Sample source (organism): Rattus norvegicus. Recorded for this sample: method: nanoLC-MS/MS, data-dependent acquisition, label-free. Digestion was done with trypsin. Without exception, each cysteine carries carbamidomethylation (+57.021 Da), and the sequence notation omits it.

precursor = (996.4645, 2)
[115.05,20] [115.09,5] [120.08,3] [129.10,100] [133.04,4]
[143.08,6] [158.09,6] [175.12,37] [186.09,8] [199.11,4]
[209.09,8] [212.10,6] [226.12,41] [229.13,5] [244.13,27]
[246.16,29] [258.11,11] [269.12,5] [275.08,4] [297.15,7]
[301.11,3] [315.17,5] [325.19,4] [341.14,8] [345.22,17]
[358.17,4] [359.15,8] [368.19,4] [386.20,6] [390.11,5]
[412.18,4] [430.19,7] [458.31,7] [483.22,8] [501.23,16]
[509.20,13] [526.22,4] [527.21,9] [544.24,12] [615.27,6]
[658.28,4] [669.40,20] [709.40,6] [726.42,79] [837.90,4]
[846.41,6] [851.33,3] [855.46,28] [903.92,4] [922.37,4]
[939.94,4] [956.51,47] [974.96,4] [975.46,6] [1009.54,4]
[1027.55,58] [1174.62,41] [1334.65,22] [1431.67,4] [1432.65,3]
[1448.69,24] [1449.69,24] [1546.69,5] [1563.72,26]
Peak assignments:
175.12  y1 +R
246.16  y2 +A
345.22  y3 +V
458.31  y4 +L
669.40  y6 +PN
726.42  y7 +G
855.46  y8 +E
956.51  y9 +T
1027.55  y10 +A
1174.62  y11 +F
1334.65  y12 +C
1448.69  y13 +N
1563.72  y14 +D
846.41  y15^2 +K
903.92  y16^2 +D
115.05  b1 +[Carbamyl]-A
186.09  b2 +A
301.11  b3 +D
544.24  b5 +KD
658.28  b6 +N
229.13  y2-NH3
709.40  y7-NH3
1009.54  y10-H2O
1431.67  y13-NH3
1546.69  y14-NH3
837.90  y15-NH3^2
412.18  b4-NH3
526.22  b5-H2O
527.21  b5-NH3
158.09  a2
212.10  internal PN
244.13  internal DK
269.12  internal GPN
275.08  internal NC
315.17  internal ADK
325.19  internal PNL
358.17  internal KDN
359.15  internal DKD
390.11  internal DNC
430.19  internal ADKD
120.08  immonium F
133.04  immonium C(cam)
1449.69  y13 13C
Candidate peptides:
* [Carbamyl]-AADKDNCFATEGPNLVAR [90%]
Formula: C82H130N26O30S
Monoisotopic mass: 1990.9167 Da
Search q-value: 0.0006
Residues whose order the peaks leave open: P13-N14